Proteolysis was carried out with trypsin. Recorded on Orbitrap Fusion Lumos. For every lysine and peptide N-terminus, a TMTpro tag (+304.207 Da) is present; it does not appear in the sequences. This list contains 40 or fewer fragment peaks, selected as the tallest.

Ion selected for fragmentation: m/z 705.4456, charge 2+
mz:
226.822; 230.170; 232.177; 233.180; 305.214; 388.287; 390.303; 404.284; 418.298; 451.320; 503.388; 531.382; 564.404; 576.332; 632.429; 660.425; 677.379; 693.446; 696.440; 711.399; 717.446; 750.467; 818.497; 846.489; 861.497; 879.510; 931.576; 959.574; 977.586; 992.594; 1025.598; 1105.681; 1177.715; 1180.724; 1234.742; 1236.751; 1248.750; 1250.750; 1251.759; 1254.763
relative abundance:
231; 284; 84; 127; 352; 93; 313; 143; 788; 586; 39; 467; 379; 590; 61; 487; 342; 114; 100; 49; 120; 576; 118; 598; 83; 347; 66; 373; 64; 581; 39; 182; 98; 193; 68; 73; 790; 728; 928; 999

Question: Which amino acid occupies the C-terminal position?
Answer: Lysine (K)

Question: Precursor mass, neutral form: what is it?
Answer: From (m/z − 1.00728) × 2 we get 1408.877 Da.

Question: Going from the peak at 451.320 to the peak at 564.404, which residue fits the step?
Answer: It works out to 113.084, which fits leucine or isoleucine (L/I) (residue mass 113.084).

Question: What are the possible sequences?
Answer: LLEGELK
Confidence in the match: 99%
Lower-ranked matches: none

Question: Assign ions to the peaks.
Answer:
305.214 → tag ion
390.303 → a1
418.298 → b1
451.320 → y1
503.388 → a2
531.382 → b2
564.404 → y2
632.429 → a3
660.425 → b3
693.446 → y3
696.440 → p-H2O(2+)
717.446 → b4
750.467 → y4
818.497 → a5
846.489 → b5
861.497 → y5-H2O
879.510 → y5
931.576 → a6
959.574 → b6
992.594 → y6